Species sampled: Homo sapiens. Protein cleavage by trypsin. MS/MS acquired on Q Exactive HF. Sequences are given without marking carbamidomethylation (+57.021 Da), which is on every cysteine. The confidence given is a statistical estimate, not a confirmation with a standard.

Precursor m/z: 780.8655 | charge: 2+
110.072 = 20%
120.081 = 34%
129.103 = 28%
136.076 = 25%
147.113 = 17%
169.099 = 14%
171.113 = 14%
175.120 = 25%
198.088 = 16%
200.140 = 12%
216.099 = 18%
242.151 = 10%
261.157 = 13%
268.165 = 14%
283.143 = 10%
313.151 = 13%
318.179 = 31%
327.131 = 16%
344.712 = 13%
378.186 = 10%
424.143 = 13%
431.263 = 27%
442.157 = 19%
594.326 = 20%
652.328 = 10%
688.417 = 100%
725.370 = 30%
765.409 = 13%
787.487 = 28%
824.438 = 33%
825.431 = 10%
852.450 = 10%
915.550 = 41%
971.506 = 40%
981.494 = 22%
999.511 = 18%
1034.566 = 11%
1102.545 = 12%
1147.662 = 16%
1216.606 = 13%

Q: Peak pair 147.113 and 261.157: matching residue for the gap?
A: They sit 114.044 apart, and that matches asparagine (N) (residue mass 114.043).

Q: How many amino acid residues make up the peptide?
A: Its length is 14 residues.

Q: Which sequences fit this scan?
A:
* GGTENMFVMYLGNK: 0.99

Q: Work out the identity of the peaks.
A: 120.081 is imm F | 129.103 is y1-H2O | 136.076 is imm Y | 147.113 is y1 | 171.113 is internal LG | 198.088 is b3-H2O | 216.099 is b3 | 261.157 is y2 | 318.179 is y3 | 327.131 is b4-H2O | 378.186 is internal MFV | 431.263 is y4 | 442.157 is b5-NH3 | 594.326 is y5 | 725.370 is y6 | 824.438 is y7 | 971.506 is y8 | 1102.545 is y9

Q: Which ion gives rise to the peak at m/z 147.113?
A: The peak at m/z 147.113 is y1: the last residue (K), charge 1+.

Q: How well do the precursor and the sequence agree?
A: Calculated m/z: 780.8629; error: +3.3 ppm.